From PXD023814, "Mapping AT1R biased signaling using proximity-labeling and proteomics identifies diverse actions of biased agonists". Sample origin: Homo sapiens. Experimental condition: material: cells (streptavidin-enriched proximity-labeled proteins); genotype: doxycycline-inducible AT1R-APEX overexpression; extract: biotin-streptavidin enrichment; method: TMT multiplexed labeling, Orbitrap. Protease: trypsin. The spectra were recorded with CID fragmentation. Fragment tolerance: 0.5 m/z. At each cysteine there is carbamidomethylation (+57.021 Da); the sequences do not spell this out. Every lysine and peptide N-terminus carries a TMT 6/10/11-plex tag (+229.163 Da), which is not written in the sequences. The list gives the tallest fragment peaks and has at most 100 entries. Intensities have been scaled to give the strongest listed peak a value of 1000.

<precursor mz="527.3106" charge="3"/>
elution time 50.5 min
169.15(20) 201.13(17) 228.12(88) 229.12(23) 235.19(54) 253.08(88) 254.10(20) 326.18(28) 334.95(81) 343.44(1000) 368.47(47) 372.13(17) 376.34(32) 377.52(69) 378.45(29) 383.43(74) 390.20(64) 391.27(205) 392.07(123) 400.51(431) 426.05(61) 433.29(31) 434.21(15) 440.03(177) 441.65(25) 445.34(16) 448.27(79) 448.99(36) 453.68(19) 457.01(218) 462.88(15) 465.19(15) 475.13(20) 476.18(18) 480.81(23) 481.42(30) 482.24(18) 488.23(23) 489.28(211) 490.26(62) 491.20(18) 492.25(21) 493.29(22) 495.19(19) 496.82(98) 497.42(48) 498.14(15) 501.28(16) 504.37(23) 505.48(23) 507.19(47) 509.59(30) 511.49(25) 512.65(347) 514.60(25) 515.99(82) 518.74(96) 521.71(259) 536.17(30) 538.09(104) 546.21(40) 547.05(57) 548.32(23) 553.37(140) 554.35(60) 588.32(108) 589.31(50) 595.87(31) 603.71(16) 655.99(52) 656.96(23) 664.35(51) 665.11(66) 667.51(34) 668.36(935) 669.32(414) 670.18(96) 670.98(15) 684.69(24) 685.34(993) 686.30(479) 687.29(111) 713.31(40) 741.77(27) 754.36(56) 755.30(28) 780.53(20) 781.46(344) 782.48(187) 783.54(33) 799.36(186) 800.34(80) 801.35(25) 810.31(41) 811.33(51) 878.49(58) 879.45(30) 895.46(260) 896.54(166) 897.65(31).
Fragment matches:
* 253.08 = y2
* 390.20 = y3
* 489.28 = y4
* 588.32 = y5
* 685.34 = y6
* 799.36 = y7
* 400.51 = y7^2+
* 457.01 = y8^2+
* 553.37 = b3
* 668.36 = b4
* 781.46 = b5
* 895.46 = b6
* 496.82 = b7^2+
* 664.35 = b10^2+
* 343.44 = y6^2+ or y9^3+
* 391.27 = b5^2+ or y7-H2O^2+
* 490.26 = y4 isotope
* 554.35 = b3 isotope
* 589.31 = y5 isotope
* 669.32 = b4 isotope
* 686.30 = y6 isotope
* 782.48 = b5 isotope
* 800.34 = y7 isotope
* 896.54 = b6 isotope
Peptide candidates: {"LPLDINPVVHPH": "99%"}
Share of listed intensity explained: 65%
Bond coverage: 8 of 11
Organism: Homo sapiens
Cleavage: one end was not made by the enzyme
Order not shown by the fragments: L1-L3, P11-H12